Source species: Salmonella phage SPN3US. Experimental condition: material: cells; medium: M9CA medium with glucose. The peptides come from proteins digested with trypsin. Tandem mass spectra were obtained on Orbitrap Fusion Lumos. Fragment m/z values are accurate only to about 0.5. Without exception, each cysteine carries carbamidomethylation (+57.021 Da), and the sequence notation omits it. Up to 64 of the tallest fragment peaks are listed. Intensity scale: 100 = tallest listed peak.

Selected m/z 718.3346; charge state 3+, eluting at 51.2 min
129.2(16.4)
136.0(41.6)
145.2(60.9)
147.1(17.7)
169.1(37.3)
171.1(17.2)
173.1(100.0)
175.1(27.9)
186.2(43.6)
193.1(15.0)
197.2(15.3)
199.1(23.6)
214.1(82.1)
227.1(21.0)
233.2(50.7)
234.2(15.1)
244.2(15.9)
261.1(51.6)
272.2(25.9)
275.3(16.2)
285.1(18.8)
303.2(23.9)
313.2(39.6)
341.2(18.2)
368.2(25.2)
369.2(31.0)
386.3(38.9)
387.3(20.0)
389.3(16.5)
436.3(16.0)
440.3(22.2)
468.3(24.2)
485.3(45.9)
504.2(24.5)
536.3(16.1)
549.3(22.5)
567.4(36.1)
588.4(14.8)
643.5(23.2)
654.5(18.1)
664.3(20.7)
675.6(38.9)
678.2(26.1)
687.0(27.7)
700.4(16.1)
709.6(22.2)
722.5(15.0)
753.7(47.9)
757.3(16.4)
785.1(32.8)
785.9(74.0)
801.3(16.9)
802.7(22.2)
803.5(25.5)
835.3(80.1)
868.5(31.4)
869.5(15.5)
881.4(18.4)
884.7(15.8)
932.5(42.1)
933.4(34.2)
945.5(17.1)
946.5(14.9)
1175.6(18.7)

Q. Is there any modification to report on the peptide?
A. Yes, the peptide carries oxidation on M19.

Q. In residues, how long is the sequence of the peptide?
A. It has 20 residues.

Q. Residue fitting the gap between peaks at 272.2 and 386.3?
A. Delta = 114.1; match: asparagine (N) (residue mass 114.0).

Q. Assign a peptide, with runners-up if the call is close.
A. TAVNVVGYTDSTGSHDLNM[+15.9949]R (confidence 99%)

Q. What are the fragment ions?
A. y1 = 175.1, y3 = 436.3, y4 = 549.3, y4++ = 275.3, y5 = 664.3, y6 = 801.3, y8 = 945.5, y10++ = 567.4, y12++ = 675.6, y13++ = 757.3, y14++ = 785.1, y15++ = 835.3, y16++ = 884.7, b2 = 173.1, b3 = 272.2, b4 = 386.3, b5 = 485.3, b4-H2O = 368.2, b4-NH3 = 369.2, b5-NH3 = 468.3, a2 = 145.2, a3 = 244.2, imm(Y) = 136.0